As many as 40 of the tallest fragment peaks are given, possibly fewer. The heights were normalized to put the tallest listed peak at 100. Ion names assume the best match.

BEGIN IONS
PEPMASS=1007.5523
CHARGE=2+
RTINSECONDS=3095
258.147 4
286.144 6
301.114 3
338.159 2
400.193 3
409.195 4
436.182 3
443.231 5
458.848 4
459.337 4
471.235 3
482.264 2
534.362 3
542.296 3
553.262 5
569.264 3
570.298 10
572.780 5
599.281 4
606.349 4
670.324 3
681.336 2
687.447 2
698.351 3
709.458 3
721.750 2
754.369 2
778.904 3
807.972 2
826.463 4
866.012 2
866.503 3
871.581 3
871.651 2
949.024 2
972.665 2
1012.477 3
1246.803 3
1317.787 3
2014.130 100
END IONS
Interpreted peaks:
459.337  y4
687.447  y6 +EV
871.581  y8 +AI
807.972  y15^2+
400.193  b4
570.298  b6 +AV
698.351  b7 +Q
949.024  y18-H2O^2+
553.262  b6-NH3
681.336  b7-NH3
1012.477  b10-H2O
542.296  a6
2014.130  prec
ID: VGQDAVQATC[+57.0215]IAIEVLAKK
Match probability: 0.90
Elemental formula: C87H152N24O28S
Calculated monoisotopic mass: 2013.0929 Da
Mass error: -1.4 ppm
Cleavages seen: 6 of 18
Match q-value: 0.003
Neutral mass: 2013.090 Da

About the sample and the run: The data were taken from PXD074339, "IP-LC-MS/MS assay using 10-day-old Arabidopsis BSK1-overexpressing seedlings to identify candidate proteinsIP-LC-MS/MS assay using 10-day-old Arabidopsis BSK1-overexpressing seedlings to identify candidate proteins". In terms of species, the sample is from Arabidopsis thaliana. Sample details: material: seedlings; time: 10 days; extract: anti-GFP immunoprecipitation. Protein digestion was performed with trypsin. Spectra from timsTOF Pro, fragmentation method CID.